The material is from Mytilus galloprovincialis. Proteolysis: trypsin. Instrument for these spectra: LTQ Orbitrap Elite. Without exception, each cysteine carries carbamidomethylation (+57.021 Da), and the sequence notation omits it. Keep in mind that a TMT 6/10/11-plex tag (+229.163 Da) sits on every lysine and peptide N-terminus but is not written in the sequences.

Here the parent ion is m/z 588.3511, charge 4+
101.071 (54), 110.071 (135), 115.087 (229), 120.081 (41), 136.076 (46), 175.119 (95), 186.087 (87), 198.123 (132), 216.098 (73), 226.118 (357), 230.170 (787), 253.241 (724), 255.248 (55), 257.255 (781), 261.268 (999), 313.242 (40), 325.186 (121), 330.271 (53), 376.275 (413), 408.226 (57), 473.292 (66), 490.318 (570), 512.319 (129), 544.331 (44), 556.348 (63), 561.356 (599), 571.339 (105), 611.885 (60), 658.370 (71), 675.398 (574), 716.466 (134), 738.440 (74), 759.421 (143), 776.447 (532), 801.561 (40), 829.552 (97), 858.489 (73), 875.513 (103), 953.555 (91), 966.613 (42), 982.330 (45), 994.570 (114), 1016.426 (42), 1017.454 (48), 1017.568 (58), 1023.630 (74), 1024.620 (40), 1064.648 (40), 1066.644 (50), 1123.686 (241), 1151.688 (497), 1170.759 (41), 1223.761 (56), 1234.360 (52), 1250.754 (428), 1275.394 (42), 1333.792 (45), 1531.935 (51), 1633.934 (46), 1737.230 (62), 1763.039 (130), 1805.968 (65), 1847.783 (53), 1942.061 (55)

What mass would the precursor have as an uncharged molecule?
2349.375 Da; that is (m/z − 1.00728) times 4.

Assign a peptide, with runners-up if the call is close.
KEIHGQVPQVTNANK (99%)

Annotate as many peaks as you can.
101.071 imm. Q | 110.071 imm. H | 186.087 int(GQ) | 198.123 int(PQ-CO) | 216.098 int(TN) | 226.118 int(PQ) | 230.170 cleaved tag | 325.186 int(QVP) | 376.275 y(1) | 473.292 y(2)-NH3 | 490.318 y(2) | 512.319 b(5)^2 | 544.331 y(3)-NH3 | 561.356 y(3) | 658.370 y(4)-NH3 | 675.398 y(4) | 716.466 b(2) | 738.440 b(9)^2 | 759.421 y(5)-NH3 | 776.447 y(5) | 801.561 a(3) | 829.552 b(3) | 858.489 y(6)-NH3 | 875.513 y(6) | 966.613 b(4) | 1023.630 b(5) | 1151.688 b(6) | 1250.754 b(7)

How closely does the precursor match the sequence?
The calculated m/z equals 588.3507; accordingly, the error equals +0.7 ppm.

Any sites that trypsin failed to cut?
1 found, after K1.